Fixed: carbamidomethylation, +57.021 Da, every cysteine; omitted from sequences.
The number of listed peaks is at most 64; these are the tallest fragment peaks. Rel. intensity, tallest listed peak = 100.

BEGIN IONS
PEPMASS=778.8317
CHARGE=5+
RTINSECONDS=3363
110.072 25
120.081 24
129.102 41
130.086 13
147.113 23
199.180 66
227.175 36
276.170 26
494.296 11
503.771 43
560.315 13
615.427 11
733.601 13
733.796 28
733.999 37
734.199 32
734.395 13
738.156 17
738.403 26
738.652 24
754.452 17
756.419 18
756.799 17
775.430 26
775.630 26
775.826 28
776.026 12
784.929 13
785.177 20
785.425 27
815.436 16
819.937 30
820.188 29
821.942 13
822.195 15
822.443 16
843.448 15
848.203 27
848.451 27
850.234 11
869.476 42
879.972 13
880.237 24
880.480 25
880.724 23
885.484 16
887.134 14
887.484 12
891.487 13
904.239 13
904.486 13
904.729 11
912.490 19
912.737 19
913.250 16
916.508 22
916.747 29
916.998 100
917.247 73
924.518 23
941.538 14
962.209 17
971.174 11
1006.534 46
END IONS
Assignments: y1 +K at 147.113, y4 +FSL at 494.296, y6 +FL at 754.452, y7 +D at 869.476, y8 +H at 1006.534, y8++ at 503.771, y9++ +I at 560.315, y30^5 at 733.601, b2 +II at 227.175, b5 +FKL at 615.427, b8 +PND at 941.538, b22+++ at 891.487, b23+++ +V at 924.518, b24+++ +I at 962.209, y1-H2O at 129.102, y1-NH3 at 130.086, a2 at 199.180, parent-NH3^5 at 775.430, imm(H) at 110.072, imm(F) at 120.081, y30^5 13C at 733.796, y30^5 13C2 at 733.999, y30^5 13C3 at 734.199, parent-NH3^5 13C at 775.630, parent-NH3^5 13C2 at 775.826, parent-NH3^5 13C3 at 776.026
Assignment: IIFKLPNDSRVERRFHFSQSLTVIHDFLFSLK
Assignment confidence: 0.90
Alternative assignments: none
Elemental formula: C182H281N49O46; Precursor error: +1.7 ppm; Intensity explained: 44%; Bonds covered: 10 of 31; Source protein: FAS-associated factor 2 (FAF2, Q96CS3); Location: 364-395; Observed mass: 3889.122 Da; Order not fixed by the main ion series: F3-L5, P6-D8, S9-T22, F27-L28, F29-L31

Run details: Sample origin: Homo sapiens. The protease here was trypsin. Fragmentation was done with HCD.